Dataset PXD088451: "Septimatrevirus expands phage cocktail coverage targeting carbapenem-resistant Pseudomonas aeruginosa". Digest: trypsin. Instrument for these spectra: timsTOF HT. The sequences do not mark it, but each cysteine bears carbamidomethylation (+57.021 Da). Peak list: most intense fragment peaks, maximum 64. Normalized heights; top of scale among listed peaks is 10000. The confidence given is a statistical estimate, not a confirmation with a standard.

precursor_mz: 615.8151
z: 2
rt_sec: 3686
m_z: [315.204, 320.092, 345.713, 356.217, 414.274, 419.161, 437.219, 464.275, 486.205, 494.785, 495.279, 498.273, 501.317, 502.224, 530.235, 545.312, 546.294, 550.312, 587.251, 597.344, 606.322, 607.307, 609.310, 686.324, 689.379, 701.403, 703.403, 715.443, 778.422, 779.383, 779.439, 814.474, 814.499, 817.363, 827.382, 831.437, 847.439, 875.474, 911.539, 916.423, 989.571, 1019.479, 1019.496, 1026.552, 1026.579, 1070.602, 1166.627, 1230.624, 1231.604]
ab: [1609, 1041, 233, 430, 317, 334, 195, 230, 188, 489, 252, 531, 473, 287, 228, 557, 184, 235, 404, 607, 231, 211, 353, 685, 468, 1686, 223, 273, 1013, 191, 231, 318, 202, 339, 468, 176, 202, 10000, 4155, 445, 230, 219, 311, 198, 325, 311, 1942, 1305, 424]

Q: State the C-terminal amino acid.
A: The residue is lysine (K).

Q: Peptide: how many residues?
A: A total of 12 residues.

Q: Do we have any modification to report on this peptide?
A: Yes, the peptide bears oxidation on M1.

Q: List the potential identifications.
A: M[+15.9949]GDPLGVMVPAK [99%]

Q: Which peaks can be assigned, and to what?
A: 315.204 [y3] | 414.274 [y4] | 545.312 [y5] | 701.403 [y7] | 814.474 [y8] | 911.539 [y9] | 1026.552 [y10] | 320.092 [b3] | 530.235 [b5] | 587.251 [b6] | 686.324 [b7] | 817.363 [b8] | 916.423 [b9] | 607.307 [precursor-NH3++] | 1230.624 [precursor] | 498.273 [int(PLGVM)] | 597.344 [int(PLGVMV)]